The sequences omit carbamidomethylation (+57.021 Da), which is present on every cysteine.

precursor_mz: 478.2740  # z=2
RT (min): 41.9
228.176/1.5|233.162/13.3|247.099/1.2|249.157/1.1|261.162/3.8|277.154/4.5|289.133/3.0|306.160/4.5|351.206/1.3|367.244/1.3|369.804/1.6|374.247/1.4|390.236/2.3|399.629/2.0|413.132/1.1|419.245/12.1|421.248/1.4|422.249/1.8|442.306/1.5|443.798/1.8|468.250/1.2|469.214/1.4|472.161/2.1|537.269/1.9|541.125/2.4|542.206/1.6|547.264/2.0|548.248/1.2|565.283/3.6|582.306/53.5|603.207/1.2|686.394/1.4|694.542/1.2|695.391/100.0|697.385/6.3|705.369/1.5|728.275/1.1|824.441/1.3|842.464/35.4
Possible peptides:
1. LFIYLMR - 0.99
PTMs: none | Elemental formula: C47H74N10O9S | Theoretical neutral mass: 954.5361 Da | Share of listed intensity explained: 83% | Taxon: Caulobacter vibrioides | Precursor neutral mass: 954.533 Da | Residues whose order the peaks leave open: M6-R7
Assignments: 233.162 [a2] | 261.162 [b2] | 277.154 [IY internal] | 289.133 [y2-NH3] | 306.160 [y2] | 374.247 [b3] | 419.245 [y3] | 565.283 [y4-NH3] | 582.306 [y4] | 695.391 [y5] | 842.464 [y6]

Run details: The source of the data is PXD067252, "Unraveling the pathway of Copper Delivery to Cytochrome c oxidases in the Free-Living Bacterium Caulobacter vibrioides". This sample is of Caulobacter vibrioides NA1000 origin. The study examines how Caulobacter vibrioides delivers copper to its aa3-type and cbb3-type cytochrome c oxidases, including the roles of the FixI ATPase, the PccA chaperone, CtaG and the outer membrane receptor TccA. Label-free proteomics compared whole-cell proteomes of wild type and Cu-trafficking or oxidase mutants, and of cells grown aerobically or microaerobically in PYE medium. Enzyme used for proteolysis: trypsin. The experiment used timsTOF Pro as its mass spectrometer.